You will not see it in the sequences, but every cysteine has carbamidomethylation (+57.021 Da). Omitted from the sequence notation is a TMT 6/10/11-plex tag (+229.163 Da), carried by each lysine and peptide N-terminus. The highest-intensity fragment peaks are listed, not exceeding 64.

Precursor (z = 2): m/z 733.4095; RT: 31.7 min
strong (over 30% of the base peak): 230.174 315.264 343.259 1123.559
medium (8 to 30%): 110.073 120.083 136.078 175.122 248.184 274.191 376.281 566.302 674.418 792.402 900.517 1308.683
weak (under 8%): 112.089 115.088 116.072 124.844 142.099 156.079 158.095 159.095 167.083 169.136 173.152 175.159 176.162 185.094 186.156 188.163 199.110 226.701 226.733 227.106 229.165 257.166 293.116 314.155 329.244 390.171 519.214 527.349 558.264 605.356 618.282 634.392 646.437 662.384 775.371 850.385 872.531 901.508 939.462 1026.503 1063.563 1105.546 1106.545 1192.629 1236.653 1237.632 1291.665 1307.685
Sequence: LPSFPEYEVR
Match probability: 0.99
Calculated mass: 1464.7816 Da; Precursor mass error: +15.6 ppm; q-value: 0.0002; Measured neutral mass: 1464.804 Da
Peak identities: 175.122 is y1; 274.191 is y2; 566.302 is y4; 792.402 is y6; 939.462 is y7; 1026.503 is y8; 1123.559 is y9; 343.259 is b1; 527.349 is b3; 674.418 is b4; 900.517 is b6; 1192.629 is b8; 158.095 is y1-17; 257.166 is y2-17; 775.371 is y6-17; 1105.546 is y9-18; 315.264 is a1; 872.531 is a6; 167.083 is int. PS-18; 185.094 is int. PS; 199.110 is int. PE-28; 227.106 is int. PE; 293.116 is int. EY; 390.171 is int. PEY; 519.214 is int. PEYE; 558.264 is int. PSFPE; 618.282 is int. PEYEV; 112.089 is imm R-17; 120.083 is imm F; 136.078 is imm Y; 230.174 is intact tag; 901.508 is b6 13C

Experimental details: In terms of species, the sample is from Arabidopsis thaliana. Experimental condition: material: whole seedlings. Enzyme: trypsin. These are HCD spectra acquired on Q Exactive.